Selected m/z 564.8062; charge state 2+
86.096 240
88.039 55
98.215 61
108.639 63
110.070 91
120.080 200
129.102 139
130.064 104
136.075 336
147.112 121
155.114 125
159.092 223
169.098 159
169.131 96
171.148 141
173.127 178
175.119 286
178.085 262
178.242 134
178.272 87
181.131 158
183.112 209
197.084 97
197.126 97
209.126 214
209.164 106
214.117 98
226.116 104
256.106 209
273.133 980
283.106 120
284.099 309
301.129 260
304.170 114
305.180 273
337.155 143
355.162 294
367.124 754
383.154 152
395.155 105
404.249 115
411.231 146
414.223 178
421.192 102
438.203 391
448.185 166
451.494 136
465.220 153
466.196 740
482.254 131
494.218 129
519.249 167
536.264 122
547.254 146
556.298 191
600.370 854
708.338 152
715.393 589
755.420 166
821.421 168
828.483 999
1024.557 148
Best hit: NWLDPVVASK (firm, 99%)
Modifications: none
Molecular formula: C52H81N13O15
Theoretical neutral mass: 1127.5975 Da
Precursor mass error: +0.3 ppm
Share of listed intensity explained: 39%
Bond coverage: 6 of 9
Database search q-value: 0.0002
Neutral mass: 1127.598 Da
Matched peaks: 86.10 [immonium L/I] | 88.04 [immonium D] | 129.10 [y1-18] | 147.11 [y1] | 159.09 [immonium W] | 273.13 [a2] | 284.10 [b2-17] | 301.13 [b2] | 305.18 [y3] | 404.25 [y4] | 556.30 [precursor-17^2+] | 600.37 [y6] | 708.34 [b6-17] | 715.39 [y7] | 828.48 [y8]

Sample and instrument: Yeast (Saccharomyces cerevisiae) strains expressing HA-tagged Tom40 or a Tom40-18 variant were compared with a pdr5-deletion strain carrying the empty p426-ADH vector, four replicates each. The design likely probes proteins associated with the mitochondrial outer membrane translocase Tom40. Proteins were cut into peptides with trypsin. How were the ions fragmented? By HCD.